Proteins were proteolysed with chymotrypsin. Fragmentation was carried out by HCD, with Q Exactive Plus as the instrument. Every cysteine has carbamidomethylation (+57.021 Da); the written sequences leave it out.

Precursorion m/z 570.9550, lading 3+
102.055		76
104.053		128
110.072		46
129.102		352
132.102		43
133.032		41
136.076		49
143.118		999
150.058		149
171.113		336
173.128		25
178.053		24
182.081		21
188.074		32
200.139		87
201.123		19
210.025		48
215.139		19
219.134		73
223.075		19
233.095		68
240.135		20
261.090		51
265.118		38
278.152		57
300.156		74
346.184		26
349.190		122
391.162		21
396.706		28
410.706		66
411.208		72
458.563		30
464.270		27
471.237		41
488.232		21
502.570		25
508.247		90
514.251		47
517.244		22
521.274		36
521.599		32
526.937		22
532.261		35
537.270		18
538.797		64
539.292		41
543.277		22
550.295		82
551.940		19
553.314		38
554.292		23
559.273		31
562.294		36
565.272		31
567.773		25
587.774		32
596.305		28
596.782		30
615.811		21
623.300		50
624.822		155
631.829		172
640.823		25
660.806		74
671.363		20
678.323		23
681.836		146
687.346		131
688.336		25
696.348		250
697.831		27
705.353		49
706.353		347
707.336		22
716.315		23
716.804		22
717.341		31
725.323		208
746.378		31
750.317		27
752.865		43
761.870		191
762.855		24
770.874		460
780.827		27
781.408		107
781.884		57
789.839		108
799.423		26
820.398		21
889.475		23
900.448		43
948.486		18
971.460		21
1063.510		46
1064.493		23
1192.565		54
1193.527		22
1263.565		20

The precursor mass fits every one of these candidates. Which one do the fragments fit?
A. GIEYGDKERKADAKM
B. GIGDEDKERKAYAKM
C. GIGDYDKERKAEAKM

Option A. In terms of matched b and y ions, the counts are 13 for A, 8 for B and 8 for C.

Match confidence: 0.99
Interpreted peaks: 102.055 is imm. E, 104.053 is imm. M, 136.076 is imm. Y, 143.118 is a2, 150.058 is y1, 171.113 is b2, 200.139 is int KA, 278.152 is y2, 300.156 is b3, 349.190 is y3, 471.237 is y12+++, 514.251 is y13+++, 517.244 is y5-H2O, 538.797 is y9++, 596.305 is y10++, 615.811 is b11-NH3++, 624.822 is y11++, 681.836 is b12++, 706.353 is y12++, 761.870 is y13-H2O++, 770.874 is y13++, 781.408 is b14++, 948.486 is y8